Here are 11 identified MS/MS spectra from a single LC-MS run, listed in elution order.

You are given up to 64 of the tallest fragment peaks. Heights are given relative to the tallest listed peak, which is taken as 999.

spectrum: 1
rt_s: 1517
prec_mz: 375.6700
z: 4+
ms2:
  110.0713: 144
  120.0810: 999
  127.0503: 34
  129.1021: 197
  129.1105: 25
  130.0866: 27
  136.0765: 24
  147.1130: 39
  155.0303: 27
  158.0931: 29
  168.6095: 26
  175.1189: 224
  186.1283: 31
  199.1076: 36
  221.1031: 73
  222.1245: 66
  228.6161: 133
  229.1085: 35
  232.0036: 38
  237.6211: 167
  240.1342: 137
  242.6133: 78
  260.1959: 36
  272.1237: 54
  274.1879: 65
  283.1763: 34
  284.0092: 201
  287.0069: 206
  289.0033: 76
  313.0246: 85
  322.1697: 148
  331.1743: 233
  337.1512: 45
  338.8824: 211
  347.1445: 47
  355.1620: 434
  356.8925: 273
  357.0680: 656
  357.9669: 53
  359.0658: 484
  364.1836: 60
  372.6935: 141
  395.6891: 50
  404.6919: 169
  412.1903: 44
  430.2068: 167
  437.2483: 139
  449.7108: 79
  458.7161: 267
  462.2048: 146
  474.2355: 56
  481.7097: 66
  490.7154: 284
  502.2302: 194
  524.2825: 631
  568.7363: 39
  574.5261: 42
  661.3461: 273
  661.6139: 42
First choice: EKDFGDM[+15.9949]HSYVR (prob. 99%)
Molecular formula: C64H94N18O22S; Precursor error: -0.1 ppm; From protein: Tribbles homolog 1 (TRIB1, Q96RU8); Protein's organism: Homo sapiens; Order taken from the database: E1-F4
What each peak is: 110.07 immonium H; 120.08 immonium F; 136.08 immonium Y; 158.09 y1-NH3; 175.12 y1; 240.13 b2-H2O; 274.19 y2; 322.17 y5-H2O++; 331.17 y5++; 355.16 b3-H2O; 372.69 y6-CH4SO++; 395.69 y6-H2O++; 404.69 y6++; 430.21 y7-CH4SO++; 437.25 y3; 458.72 y8-CH4SO++; 462.20 y7++; 481.71 y8-H2O++; 490.72 y8++; 502.23 b4-H2O; 524.28 y4; 661.35 y5

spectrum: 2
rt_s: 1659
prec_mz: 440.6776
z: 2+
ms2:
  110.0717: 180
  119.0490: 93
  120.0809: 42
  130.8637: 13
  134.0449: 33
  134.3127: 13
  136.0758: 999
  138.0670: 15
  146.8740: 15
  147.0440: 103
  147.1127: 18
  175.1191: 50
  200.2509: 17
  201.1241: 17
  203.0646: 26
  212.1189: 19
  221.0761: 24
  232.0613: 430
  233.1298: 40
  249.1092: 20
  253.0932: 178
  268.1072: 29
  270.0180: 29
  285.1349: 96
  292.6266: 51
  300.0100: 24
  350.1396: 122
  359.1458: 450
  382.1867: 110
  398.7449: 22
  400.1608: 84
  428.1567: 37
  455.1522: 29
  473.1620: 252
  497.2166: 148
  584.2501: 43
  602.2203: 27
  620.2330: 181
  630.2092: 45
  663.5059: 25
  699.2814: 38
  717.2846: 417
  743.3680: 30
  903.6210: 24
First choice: YPFHDSD (prob. 99%)
Molecular formula: C40H49N9O14; Precursor error: +0.9 ppm; From protein: Tribbles homolog 1 (TRIB1, Q96RU8); Protein's organism: Homo sapiens; Order taken from the database: H4-D5
What each peak is: 110.07 immonium H; 120.08 immonium F; 134.04 y1; 136.08 immonium Y; 203.06 y2-H2O; 221.08 y2; 233.13 a2; 253.09 HD internal; 285.13 FH internal; 350.14 y6-H2O++; 359.15 y6++; 382.19 PFH internal; 400.16 FHD internal; 455.15 y4-H2O; 473.16 y4; 497.22 PFHD internal; 584.25 PFHDS internal; 602.22 y5-H2O; 620.23 y5; 717.28 y6

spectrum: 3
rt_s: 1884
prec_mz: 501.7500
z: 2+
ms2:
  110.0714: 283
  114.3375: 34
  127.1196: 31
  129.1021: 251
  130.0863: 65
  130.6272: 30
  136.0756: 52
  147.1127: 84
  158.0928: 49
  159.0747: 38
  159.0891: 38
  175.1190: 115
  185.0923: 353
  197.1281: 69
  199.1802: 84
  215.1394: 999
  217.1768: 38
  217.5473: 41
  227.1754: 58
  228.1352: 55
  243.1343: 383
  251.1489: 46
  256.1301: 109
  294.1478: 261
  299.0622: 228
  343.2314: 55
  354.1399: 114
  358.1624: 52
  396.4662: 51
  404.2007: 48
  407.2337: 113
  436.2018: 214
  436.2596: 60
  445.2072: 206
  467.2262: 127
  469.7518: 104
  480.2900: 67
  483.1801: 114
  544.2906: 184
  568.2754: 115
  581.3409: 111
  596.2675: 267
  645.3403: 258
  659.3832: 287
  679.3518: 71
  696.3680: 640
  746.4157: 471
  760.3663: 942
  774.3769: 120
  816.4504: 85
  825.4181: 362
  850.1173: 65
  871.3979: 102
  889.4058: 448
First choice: LEDTHIM[+15.9949]K (prob. 99%)
Molecular formula: C42H71N11O15S; Precursor error: +0.3 ppm; From protein: Tribbles homolog 1 (TRIB1, Q96RU8); Protein's organism: Homo sapiens; Order taken from the database: none
What each peak is: 110.07 immonium H; 129.10 y1-H2O; 130.09 y1-NH3; 147.11 y1; 215.14 a2; 243.13 b2; 251.15 HI internal; 294.15 y2; 343.23 y3-CH4SO; 354.14 DTH internal; 358.16 b3; 407.23 y3; 436.20 y7-H2O++; 445.21 y7++; 467.23 DTHI internal; 469.75 prec-CH4SO++; 480.29 y4-CH4SO; 483.18 EDTH internal; 544.29 y4; 568.28 a5; 581.34 y5-CH4SO; 596.27 b5; 645.34 y5; 696.37 y6-CH4SO; 760.37 y6; 871.40 y7-H2O; 889.41 y7

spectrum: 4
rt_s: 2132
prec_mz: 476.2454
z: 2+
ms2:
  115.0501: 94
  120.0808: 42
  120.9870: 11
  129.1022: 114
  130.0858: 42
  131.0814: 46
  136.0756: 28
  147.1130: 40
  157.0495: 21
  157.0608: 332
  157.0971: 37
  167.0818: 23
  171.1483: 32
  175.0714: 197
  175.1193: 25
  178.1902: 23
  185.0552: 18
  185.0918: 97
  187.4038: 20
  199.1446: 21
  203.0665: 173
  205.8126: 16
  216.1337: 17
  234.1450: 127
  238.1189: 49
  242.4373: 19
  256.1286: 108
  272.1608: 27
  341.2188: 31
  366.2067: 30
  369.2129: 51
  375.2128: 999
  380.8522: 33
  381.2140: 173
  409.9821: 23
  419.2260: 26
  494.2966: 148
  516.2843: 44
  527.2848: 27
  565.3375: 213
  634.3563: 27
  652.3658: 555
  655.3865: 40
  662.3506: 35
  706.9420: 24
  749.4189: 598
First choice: SDPSALFSK (prob. 99%)
Molecular formula: C42H66N10O15; Precursor error: +5.6 ppm; From protein: Tribbles homolog 1 (TRIB1, Q96RU8); Protein's organism: Homo sapiens; Order taken from the database: S1-D2
What each peak is: 120.08 immonium F; 129.10 y1-H2O; 130.09 y1-NH3; 147.11 y1; 157.10 PS-CO internal; 167.08 PS-H2O internal; 175.07 a2; 185.06 b2-H2O; 185.09 PS internal; 203.07 b2; 216.13 y2-H2O; 234.15 y2; 238.12 PSA-H2O internal; 256.13 PSA internal; 272.16 SAL internal; 366.21 y7-H2O++; 369.21 PSAL internal; 375.21 y7++; 381.21 y3; 419.23 SALF internal; 494.30 y4; 516.28 PSALF internal; 565.34 y5; 634.36 y6-H2O; 652.37 y6; 749.42 y7

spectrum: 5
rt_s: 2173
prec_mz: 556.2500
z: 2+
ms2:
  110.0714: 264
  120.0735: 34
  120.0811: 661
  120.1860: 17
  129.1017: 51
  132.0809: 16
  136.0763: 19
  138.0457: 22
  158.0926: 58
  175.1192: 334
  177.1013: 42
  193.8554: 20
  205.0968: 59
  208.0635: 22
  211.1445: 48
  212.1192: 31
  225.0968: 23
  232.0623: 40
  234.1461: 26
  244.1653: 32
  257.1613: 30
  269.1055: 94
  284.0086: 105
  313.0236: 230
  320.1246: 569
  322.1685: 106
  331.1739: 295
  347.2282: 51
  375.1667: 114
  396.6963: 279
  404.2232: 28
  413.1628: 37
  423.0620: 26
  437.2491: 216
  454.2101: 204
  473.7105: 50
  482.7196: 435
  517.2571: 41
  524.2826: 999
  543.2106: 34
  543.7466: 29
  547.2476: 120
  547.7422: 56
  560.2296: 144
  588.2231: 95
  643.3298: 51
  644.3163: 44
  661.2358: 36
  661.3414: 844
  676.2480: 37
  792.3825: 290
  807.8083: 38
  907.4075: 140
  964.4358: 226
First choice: FGDMHSYVR (prob. 90%)
Molecular formula: C49H70N14O14S; Precursor error: -5.6 ppm; From protein: Tribbles homolog 1 (TRIB1, Q96RU8); Protein's organism: Homo sapiens; Order taken from the database: Y7-V8
What each peak is: 110.07 immonium H; 120.08 immonium F; 136.08 immonium Y; 158.09 y1-NH3; 175.12 y1; 177.10 a2; 205.10 b2; 225.10 HS internal; 257.16 y2-NH3; 269.11 MH internal; 320.12 b3; 322.17 y5-H2O++; 331.17 y5++; 396.70 y6++; 437.25 y3; 454.21 y7++; 473.71 y8-H2O++; 482.72 y8++; 524.28 y4; 547.25 prec-H2O++; 547.74 prec-NH3++; 560.23 a5; 588.22 b5; 643.33 y5-H2O; 644.32 y5-NH3; 661.34 y5; 792.38 y6; 907.41 y7; 964.44 y8

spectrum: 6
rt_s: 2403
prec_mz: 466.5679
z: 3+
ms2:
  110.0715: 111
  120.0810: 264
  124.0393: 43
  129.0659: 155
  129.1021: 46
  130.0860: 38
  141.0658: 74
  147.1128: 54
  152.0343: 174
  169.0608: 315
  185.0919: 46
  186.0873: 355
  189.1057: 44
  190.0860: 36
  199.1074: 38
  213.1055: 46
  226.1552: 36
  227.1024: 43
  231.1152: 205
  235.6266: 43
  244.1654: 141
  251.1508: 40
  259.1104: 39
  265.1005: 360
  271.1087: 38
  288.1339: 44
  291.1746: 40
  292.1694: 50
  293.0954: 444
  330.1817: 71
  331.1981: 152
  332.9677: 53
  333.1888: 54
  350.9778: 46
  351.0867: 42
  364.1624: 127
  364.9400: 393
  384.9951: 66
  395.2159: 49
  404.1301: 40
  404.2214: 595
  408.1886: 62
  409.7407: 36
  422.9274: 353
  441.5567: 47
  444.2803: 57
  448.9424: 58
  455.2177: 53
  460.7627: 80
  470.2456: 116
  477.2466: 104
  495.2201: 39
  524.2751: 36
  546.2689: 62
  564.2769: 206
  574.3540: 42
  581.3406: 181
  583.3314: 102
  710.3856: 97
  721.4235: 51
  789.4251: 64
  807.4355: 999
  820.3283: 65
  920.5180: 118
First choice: [+42.0106]-QFC[+57.0215]IPEHISPK (prob. 99%)
Molecular formula: C63H96N16O18S; Precursor error: +0.7 ppm; From protein: Tribbles homolog 1 (TRIB1, Q96RU8); Protein's organism: Homo sapiens; Order taken from the database: Q1-C3
What each peak is: 110.07 immonium H; 120.08 immonium F; 129.10 y1-H2O; 130.09 y1-NH3; 147.11 y1; 226.16 y2-H2O; 244.17 y2; 291.17 y5++; 331.20 y3; 364.16 PEH internal; 395.22 y7-H2O++; 404.22 y7++; 444.28 y4; 460.76 y8++; 477.25 IPEH internal; 564.28 PEHIS internal; 581.34 y5; 710.39 y6; 789.43 y7-H2O; 807.44 y7; 920.52 y8

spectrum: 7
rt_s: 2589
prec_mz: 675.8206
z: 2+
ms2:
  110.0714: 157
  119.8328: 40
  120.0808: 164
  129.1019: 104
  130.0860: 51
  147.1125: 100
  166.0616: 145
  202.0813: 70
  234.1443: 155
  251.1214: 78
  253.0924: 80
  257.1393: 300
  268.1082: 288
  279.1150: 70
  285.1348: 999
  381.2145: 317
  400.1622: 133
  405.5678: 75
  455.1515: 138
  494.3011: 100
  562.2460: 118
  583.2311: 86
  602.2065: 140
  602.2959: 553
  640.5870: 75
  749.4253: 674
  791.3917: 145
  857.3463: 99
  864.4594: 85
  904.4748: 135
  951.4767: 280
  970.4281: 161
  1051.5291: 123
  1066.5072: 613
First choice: FHDSDPSALFSK (prob. 99%)
Molecular formula: C61H87N15O20; Precursor error: +1.1 ppm; From protein: Tribbles homolog 1 (TRIB1, Q96RU8); Protein's organism: Homo sapiens; Order taken from the database: P6-A8
What each peak is: 110.07 immonium H; 120.08 immonium F; 129.10 y1-H2O; 130.09 y1-NH3; 147.11 y1; 234.14 y2; 253.09 HD internal; 257.14 a2; 285.13 b2; 381.21 y3; 400.16 b3; 455.15 HDSD internal; 494.30 y4; 602.30 y11++; 749.43 y7; 857.35 b8; 864.46 y8; 951.48 y9; 970.43 b9; 1066.51 y10

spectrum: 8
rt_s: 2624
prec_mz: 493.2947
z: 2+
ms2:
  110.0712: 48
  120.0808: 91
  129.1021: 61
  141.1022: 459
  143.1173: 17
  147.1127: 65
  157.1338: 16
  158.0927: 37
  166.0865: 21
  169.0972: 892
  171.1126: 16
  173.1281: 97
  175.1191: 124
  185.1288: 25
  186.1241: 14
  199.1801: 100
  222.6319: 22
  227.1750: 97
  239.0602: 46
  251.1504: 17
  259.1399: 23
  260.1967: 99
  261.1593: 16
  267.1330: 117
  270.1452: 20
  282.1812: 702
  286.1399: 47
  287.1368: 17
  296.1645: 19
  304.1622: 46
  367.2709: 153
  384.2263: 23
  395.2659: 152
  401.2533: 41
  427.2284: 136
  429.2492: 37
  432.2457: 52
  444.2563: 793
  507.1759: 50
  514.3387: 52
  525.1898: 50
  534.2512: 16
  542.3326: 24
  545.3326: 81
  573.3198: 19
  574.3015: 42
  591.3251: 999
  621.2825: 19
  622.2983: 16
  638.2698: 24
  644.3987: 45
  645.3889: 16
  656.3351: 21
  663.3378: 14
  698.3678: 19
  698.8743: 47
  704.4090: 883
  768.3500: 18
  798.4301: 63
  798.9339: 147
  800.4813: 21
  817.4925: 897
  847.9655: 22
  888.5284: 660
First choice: PALLFPATR (prob. 99%)
Molecular formula: C47H76N12O11; Precursor error: -0.8 ppm; From protein: Tribbles homolog 1 (TRIB1, Q96RU8); Protein's organism: Homo sapiens; Order taken from the database: P6-T8
What each peak is: 120.08 immonium F; 141.10 a2; 157.13 AL-CO internal; 158.09 y1-NH3; 169.10 b2; 175.12 y1; 185.13 AL internal; 199.18 LL-CO internal; 222.63 y4++; 227.18 LL internal; 259.14 y2-NH3; 261.16 LF internal; 270.15 PAT internal; 282.18 b3; 296.16 y5++; 367.27 a4; 395.27 b4; 427.23 y4-NH3; 429.25 LFPA internal; 444.26 y4; 514.34 a5; 542.33 b5; 573.32 y5-H2O; 574.30 y5-NH3; 591.33 y5; 704.41 y6; 817.49 y7; 888.53 y8

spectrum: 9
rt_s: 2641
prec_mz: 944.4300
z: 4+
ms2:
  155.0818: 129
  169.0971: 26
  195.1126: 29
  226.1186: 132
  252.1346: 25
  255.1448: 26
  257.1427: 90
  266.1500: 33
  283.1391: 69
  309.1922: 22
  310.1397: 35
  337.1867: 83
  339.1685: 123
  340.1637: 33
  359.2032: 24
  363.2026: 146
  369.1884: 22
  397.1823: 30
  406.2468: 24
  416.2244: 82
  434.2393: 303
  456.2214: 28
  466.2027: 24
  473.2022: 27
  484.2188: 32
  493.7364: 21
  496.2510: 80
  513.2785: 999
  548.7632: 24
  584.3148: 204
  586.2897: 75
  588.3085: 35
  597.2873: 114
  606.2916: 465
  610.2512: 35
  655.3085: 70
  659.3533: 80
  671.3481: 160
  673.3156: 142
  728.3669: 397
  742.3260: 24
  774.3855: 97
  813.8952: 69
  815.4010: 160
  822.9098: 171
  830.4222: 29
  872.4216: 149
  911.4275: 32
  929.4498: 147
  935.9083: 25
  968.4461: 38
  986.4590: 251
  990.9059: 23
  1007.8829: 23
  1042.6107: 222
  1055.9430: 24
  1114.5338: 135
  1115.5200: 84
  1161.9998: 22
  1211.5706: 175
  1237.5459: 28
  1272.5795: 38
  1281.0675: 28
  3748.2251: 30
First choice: SEC[+57.0215]SSPPDYLSPPGSPC[+57.0215]SPQPPPAAPGAGGGSGSAPGPSR (prob. 90%)
Molecular formula: C158H240N46O58S2; Precursor error: +5.9 ppm; From protein: Tribbles homolog 1 (TRIB1, Q96RU8); Protein's organism: Homo sapiens; Order taken from the database: S1-Q20, P22-A25, G27-A28, P38-R40
What each peak is: 155.08 PG internal; 169.10 PA internal; 195.11 PP internal; 226.12 PQ internal; 252.13 PPG internal; 257.14 y5++; 266.15 PPA internal; 283.14 PGAG internal; 310.14 PPD internal; 337.19 PPAA internal; 339.17 SPPG internal; 340.16 PGAGG internal; 359.20 y3; 363.20 PPPA internal; 397.18 PGAGGG internal; 416.22 y4; 434.24 PPPAA internal; 456.22 y11-H2O++; 473.20 PPDY internal; 493.74 y12++; 496.25 y5-NH3; 513.28 y5; 548.76 y14-H2O++; 584.31 y6; 586.29 PPDYL internal; 597.29 y15-H2O++; 606.29 y15++; 671.35 y7; 673.32 PPDYLS internal; 728.37 y8; 774.39 y19++; 813.90 y20-H2O++; 815.40 y9; 822.91 y20++; 872.42 y10; 911.43 y11-H2O; 929.45 y11; 968.45 y12-H2O; 986.46 y12; 1114.53 y14; 1211.57 y15

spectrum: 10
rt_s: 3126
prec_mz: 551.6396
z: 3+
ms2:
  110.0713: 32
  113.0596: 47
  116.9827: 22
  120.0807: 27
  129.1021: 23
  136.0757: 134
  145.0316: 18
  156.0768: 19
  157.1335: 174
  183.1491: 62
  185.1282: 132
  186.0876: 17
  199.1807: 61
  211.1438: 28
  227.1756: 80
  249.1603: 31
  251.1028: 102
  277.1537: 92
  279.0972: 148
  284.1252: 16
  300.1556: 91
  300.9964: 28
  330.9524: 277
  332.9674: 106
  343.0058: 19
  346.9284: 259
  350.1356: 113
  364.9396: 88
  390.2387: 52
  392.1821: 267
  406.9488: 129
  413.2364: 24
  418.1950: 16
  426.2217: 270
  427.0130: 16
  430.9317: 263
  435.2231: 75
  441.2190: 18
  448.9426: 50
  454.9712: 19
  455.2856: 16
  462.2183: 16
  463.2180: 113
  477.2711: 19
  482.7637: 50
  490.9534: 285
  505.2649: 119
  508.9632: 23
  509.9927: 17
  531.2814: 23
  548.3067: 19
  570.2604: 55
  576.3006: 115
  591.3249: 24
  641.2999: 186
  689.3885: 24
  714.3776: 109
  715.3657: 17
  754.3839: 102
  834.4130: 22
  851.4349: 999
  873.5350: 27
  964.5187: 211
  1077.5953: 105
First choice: IADYLLLPLAEREH (prob. 99%)
Molecular formula: C76H121N19O22; Precursor error: +2.2 ppm; From protein: Tribbles homolog 1 (TRIB1, Q96RU8); Protein's organism: Homo sapiens; Order taken from the database: I1-A2, R12-E13
What each peak is: 110.07 immonium H; 136.08 immonium Y; 156.08 y1; 157.13 a2; 183.15 LP-CO internal; 185.13 b2; 199.18 LL-CO internal; 211.14 LP internal; 227.18 LL internal; 249.16 YL-CO internal; 251.10 DY-CO internal; 277.15 YL internal; 279.10 DY internal; 300.16 b3; 350.14 ADY internal; 390.24 YLL internal; 392.18 DYL internal; 426.22 y7++; 435.22 a4; 441.22 y3; 463.22 b4; 482.76 y8++; 505.26 DYLL internal; 548.31 a5; 570.26 y4; 576.30 b5; 641.30 y5; 689.39 b6; 754.38 y6; 834.41 y7-NH3; 851.43 y7; 964.52 y8; 1077.60 y9

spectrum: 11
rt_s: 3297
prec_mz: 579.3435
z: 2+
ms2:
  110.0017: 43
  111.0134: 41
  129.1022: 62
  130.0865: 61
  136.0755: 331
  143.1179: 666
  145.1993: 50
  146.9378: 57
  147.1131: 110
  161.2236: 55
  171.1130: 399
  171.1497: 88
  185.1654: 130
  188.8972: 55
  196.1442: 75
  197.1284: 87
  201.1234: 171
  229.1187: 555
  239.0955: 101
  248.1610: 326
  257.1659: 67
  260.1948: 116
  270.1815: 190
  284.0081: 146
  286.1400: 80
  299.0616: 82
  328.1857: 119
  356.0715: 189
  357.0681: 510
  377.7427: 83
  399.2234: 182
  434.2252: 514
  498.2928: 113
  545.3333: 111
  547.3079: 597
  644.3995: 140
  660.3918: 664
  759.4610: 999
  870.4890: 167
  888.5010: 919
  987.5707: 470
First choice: GIVEVILGETK (prob. 99%)
Molecular formula: C52H92N12O17; Precursor error: +1.8 ppm; From protein: Tribbles homolog 1 (TRIB1, Q96RU8); Protein's organism: Homo sapiens; Order taken from the database: G1-I2, G8-E9
What each peak is: 129.10 y1-H2O; 130.09 y1-NH3; 143.12 a2; 147.11 y1; 171.11 b2; 201.12 VE-CO internal; 229.12 VE internal; 248.16 y2; 270.18 b3; 328.19 VEV internal; 399.22 b4; 434.23 y4; 498.29 b5; 547.31 y5; 660.39 y6; 759.46 y7; 870.49 y8-H2O; 888.50 y8; 987.57 y9

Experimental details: The sample comes from Homo sapiens. MS/MS fragmentation: HCD.